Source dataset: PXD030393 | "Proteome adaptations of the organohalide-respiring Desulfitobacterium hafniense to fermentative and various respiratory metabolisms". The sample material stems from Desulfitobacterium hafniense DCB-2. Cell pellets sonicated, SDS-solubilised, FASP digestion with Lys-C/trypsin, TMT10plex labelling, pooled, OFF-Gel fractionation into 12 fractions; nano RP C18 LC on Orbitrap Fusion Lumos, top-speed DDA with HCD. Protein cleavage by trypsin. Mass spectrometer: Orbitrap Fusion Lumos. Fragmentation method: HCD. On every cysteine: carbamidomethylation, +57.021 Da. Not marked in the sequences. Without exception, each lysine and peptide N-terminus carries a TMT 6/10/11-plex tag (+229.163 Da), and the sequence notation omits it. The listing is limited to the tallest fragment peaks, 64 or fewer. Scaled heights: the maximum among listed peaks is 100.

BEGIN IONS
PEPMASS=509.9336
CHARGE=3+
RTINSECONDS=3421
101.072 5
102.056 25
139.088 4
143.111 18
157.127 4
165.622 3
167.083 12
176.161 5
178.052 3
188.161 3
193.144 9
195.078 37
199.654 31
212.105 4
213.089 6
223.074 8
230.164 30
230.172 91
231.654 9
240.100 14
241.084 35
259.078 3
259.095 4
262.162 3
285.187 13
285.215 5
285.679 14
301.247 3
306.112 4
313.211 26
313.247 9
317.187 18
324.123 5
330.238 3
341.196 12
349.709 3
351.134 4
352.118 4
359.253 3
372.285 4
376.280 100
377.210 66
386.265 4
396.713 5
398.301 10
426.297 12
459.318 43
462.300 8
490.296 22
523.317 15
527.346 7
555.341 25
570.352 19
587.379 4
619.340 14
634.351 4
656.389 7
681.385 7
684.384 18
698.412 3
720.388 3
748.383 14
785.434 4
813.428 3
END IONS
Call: M[+15.9949]IEEEQM[+15.9949]K
Certainty: 99%
PTMs: oxidation on M1 and oxidation on M7
Calculated monoisotopic mass: 1526.7726 Da
Intensity explained: 56%
Bond coverage: 6 of 7
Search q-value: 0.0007
Organism: Desulfitobacterium hafniense
Measured neutral mass: 1526.779 Da
Fragment assignments: y1 +K = 376.280; y2 +M[+15.9949] = 523.317; y2++ = 262.162; b1 +M[+15.9949] = 377.210; b2 +I = 490.296; b3 +E = 619.340; b4 +E = 748.383; y1-NH3 = 359.253; y2-CH4SO = 459.318; y2-CH4SO++ = 230.164; y3-CH4SO = 587.379; y3-NH3 = 634.351; b2-CH4SO = 426.297; b3-CH4SO = 555.341; b4-CH4SO = 684.384; b5-CH4SO = 813.428; a2 = 462.300; a4 = 720.388; imm. Q = 101.072; imm. E = 102.056; tag ion = 230.172